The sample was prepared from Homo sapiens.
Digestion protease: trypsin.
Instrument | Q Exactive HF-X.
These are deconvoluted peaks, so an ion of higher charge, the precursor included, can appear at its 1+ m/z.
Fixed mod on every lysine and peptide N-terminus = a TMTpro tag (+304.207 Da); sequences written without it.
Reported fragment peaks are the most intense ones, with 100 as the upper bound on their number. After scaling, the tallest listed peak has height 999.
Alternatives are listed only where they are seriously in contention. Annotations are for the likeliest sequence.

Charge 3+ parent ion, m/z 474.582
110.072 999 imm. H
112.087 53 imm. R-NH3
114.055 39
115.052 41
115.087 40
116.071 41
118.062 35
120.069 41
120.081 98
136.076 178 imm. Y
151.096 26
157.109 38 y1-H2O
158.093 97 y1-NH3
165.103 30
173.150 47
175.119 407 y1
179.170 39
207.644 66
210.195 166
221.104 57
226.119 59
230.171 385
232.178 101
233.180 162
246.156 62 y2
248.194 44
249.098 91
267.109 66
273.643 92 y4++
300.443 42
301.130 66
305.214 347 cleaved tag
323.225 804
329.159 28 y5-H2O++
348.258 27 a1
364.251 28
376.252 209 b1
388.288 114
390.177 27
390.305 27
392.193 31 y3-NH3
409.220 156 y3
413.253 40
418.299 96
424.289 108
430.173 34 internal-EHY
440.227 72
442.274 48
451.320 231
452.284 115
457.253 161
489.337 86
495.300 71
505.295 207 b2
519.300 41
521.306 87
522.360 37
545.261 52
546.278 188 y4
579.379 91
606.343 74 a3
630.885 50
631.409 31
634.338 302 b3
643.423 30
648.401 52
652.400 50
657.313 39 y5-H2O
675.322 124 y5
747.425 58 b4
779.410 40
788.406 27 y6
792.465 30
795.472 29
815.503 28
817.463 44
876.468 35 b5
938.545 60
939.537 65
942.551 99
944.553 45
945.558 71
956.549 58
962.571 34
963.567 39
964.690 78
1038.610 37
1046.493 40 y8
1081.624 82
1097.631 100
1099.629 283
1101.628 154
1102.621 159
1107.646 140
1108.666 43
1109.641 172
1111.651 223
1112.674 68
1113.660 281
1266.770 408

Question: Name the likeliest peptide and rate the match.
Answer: AEEIEHYAR (confidence 0.99)

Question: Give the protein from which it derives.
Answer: NBAS subunit of NRZ tethering complex (NBAS, A2RRP1), residues 850 to 858.

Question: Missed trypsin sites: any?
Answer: The peptide contains none.

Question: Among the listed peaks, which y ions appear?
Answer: y1, y2, y3, y4, y5, y6 and y8.

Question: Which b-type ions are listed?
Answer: b1, b2, b3, b4 and b5.